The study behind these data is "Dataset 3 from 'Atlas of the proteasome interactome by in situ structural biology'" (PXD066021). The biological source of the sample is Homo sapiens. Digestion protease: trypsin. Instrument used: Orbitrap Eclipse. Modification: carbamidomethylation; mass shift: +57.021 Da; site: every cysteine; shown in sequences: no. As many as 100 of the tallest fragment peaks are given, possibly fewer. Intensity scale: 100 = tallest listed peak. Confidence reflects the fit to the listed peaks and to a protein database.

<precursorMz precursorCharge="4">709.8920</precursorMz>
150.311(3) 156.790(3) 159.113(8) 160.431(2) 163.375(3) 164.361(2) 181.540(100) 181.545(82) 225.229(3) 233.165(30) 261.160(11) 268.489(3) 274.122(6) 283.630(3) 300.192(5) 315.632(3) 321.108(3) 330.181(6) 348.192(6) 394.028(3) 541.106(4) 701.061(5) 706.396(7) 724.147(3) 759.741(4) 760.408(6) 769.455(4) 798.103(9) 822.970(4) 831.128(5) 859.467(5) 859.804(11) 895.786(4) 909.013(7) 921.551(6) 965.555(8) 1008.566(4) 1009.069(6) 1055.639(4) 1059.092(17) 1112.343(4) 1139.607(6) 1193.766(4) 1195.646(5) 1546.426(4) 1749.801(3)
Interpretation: FISVLCTSLATMLHVELPHINLLSK
Probability: 0.90
Also possible: nothing close
Modifications: only the fixed ones; Elemental formula: C129H214N32O35S2; Calculated mass: 2835.5391 Da; Explained intensity: 28%; Bond coverage: 7 of 24; Protein: GPN-loop GTPase 2 (GPN2, Q9H9Y4); Position in protein: 155-179; Residues whose order the peaks leave open: F1-I2, S8-L17, P18-K25
Fragment ions: 233.17 a2 | 1059.09 y19++ | 261.16 b2 | 859.80 y23+++ 13C | 706.40 y19+++ | 1009.07 y18++ 13C | 348.19 b3 | 330.18 b3-H2O | 921.55 y8 | 859.47 y23+++ | 1195.65 y21++ | 300.19 int. ISV | 1008.57 y18++ | 759.74 y20+++